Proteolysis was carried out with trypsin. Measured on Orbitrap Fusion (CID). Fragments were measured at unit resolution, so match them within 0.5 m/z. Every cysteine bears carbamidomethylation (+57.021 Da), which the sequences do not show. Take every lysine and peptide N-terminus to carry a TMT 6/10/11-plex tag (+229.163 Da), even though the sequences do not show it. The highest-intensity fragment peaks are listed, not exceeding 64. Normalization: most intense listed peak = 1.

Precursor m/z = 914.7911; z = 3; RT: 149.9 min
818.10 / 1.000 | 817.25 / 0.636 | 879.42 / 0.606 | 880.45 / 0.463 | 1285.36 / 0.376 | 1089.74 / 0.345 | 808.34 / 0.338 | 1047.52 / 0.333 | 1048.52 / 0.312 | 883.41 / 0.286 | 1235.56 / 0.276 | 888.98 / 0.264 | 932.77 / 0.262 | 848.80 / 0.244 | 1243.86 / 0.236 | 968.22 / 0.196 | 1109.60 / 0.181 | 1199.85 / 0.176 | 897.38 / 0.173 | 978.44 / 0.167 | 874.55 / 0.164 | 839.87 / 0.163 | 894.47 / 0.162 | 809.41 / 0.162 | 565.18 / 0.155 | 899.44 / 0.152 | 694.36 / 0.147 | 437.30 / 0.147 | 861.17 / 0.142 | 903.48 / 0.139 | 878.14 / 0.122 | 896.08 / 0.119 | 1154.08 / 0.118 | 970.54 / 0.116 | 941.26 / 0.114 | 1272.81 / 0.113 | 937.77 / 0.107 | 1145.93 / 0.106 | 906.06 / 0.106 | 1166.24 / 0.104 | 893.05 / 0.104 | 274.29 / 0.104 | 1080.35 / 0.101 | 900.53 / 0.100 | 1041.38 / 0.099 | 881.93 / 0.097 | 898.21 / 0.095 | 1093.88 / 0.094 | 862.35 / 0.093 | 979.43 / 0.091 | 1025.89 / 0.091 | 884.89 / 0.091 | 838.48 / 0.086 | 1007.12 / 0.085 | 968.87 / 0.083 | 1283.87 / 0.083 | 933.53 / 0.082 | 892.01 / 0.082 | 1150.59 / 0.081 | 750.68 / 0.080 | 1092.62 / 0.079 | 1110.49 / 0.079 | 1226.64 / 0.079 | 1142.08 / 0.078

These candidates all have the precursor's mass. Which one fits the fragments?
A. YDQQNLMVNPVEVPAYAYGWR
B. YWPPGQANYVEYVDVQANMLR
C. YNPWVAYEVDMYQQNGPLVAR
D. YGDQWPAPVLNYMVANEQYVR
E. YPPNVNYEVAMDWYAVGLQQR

Choice D (YGDQWPAPVLNYMVANEQYVR).

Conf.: 99%
Fragment assignments: 437.30 = y3, 565.18 = b3 or y4, 694.36 = y5, 750.68 = y12(2+), 808.34 = y6, 809.41 = y6 isotope, 817.25 = b12(2+), 879.42 = y7 or b5, 932.77 = y16(2+) or b14(2+), 968.22 = b15(2+), 978.44 = y8, 979.43 = y8 isotope, 1047.52 = b7, 1089.74 = y18(2+) or b17(2+), 1092.62 = y9-17, 1109.60 = y9, 1110.49 = y9 isotope, 1235.56 = b19(2+)